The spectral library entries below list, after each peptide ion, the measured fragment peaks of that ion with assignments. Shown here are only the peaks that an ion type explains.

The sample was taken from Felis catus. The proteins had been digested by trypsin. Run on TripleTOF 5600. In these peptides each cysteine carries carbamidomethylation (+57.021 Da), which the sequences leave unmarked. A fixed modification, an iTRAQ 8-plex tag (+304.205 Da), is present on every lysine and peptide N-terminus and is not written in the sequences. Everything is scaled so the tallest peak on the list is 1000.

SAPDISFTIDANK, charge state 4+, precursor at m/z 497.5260
(305.211; 168) whole tag
(318.146; 199) SFT-H2O internal
(330.163; 172) TID internal
(336.155; 90) SFT internal
(392.239; 616) b1+
(413.202; 95) PDIS internal
(435.289; 117) a2+
(445.265; 178) b2-H2O+
(451.326; 199) y1+
(463.276; 425) b2+
(548.328; 82) y2-NH3+
(565.366; 197) y2+
(636.387; 87) y3+
(657.350; 73) b4-H2O+
(675.360; 1000) b4+
(751.420; 201) y4+
(788.458; 98) b5+
(857.476; 119) b6-H2O+
(875.477; 88) b6+
P(correct): 99%

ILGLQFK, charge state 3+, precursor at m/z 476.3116
(101.071; 28) immonium Q
(143.117; 135) LG-CO internal
(171.114; 97) LG internal
(305.213; 379) whole tag
(390.302; 225) a1+
(418.296; 1000) b1+
(451.317; 549) y1+
(531.384; 189) b2+
(588.402; 886) b3+
(598.388; 327) y2+
(701.484; 81) b4+
(709.424; 125) y3-NH3+
P(correct): 99%

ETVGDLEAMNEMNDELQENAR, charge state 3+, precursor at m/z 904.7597
(104.054; 92) immonium M
(175.118; 180) y1+
(243.134; 91) LE internal
(246.092; 87) MN internal
(246.158; 165) y2+
(360.200; 232) y3+
(434.254; 648) b1+
(489.239; 190) y4+
(517.291; 203) b2-H2O+
(535.308; 456) b2+
(599.286; 101) y5-H2O+
(600.272; 84) y5-NH3+
(616.355; 125) b3-H2O+
(617.291; 291) y5+
(634.373; 403) b3+
(691.383; 145) b4+
(730.376; 311) y6+
(806.427; 1000) b5+
(841.426; 159) y7-H2O+
(859.425; 444) y7+
(919.503; 360) b6+
(974.464; 345) y8+
(1048.541; 496) b7+
(1088.505; 413) y9+
(1119.571; 446) b8+
(1219.534; 238) y10+
(1330.560; 96) y11-H2O+
(1331.534; 84) y11-NH3+
(1348.592; 131) y11+
(1445.570; 140) y12-NH3+
(1462.624; 141) y12+
P(correct): 99%